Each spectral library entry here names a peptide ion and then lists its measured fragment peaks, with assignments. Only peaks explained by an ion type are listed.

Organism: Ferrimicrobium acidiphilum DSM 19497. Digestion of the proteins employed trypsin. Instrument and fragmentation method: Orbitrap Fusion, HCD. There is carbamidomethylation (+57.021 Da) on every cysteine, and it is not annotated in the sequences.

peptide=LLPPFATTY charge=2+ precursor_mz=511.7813
136.076 37 Imm-Y
182.081 99 y1
199.181 88 a2
203.103 10 int(TT)
227.175 39 b2
265.118 8 y2-H2O
283.129 47 y2
316.166 5 int(PFA)
342.181 17 int(PPF)
413.218 30 int(PPFA)
514.266 27 int(PPFAT)
615.313 38 int(PPFATT)
639.386 12 b6
699.340 7 y6
722.423 8 b7-H2O
740.433 16 b7
778.376 16 y7-H2O
796.386 100 y7
823.467 8 b8-H2O
841.482 13 b8
Probability correct: 99%